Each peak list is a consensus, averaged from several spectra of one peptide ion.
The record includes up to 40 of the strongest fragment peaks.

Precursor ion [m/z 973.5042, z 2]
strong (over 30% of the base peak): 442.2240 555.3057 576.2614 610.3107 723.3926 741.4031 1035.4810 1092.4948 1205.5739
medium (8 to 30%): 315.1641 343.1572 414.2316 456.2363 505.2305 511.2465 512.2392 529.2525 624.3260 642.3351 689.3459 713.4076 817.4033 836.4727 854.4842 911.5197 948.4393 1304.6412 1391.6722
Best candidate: GADVVISVLGSMQIADQSR (secure, 99%)
PTMs: none; Molecular formula: C81H140N24O29S; Theoretical neutral mass: 1944.9939 Da; Matched intensity: 87%; Source protein: Isoflavone reductase homolog IRL (IRL, P52580); Species: Zea mays; Stretches of unproven order: G1-V4, D16-R19
Assigned peaks: 1092.4948 [y10+], 723.3926 [b8-H2O+], 442.2240 [b5+], 1205.5739 [y11+], 555.3057 [b6+], 576.2614 [y5+], 741.4031 [b8+], 1035.4810 [y9+], 817.4033 [y7+], 854.4842 [b9+], 642.3351 [b7+], 315.1641 [a4+], 343.1572 [b4+], 948.4393 [y8+], 624.3260 [b7-H2O+], 689.3459 [y6+], 836.4727 [b9-H2O+], 1391.6722 [y13+], 505.2305 [y4+], 414.2316 [a5+], 1304.6412 [y12+], 713.4076 [a8+]

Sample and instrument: Organism: Zea mays. The peptide ions were fragmented by CID.